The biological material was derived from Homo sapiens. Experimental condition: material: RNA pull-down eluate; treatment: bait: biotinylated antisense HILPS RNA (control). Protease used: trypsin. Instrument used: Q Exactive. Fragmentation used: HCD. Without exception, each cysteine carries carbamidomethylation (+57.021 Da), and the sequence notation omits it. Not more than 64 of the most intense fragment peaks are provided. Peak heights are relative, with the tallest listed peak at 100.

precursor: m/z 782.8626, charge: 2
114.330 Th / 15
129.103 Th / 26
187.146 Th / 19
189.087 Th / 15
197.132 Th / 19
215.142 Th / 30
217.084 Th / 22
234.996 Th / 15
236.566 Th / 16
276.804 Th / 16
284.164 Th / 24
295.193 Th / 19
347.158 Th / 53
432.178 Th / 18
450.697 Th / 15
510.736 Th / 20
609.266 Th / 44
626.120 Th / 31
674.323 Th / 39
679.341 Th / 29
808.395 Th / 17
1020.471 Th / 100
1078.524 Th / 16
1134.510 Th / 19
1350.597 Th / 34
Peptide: ITSENPDEGFKPSSG
Estimated confidence: probable
Alternatives: none
Monoisotopic mass: 1563.7053 Da | Precursor error: +3.4 ppm | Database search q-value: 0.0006
Assignments: {"187.15": "a(2)", "189.09": "internal TS", "197.13": "b(2)-H2O", "215.14": "b(2)", "217.08": "internal SE", "284.16": "b(3)-H2O", "347.16": "y(4)", "432.18": "internal TSEN", "510.74": "y(10)(2+)", "674.32": "internal PDEGFK", "679.34": "y(7)", "808.40": "y(8)", "1020.47": "y(10)", "1134.51": "y(11)", "1350.60": "y(13)"}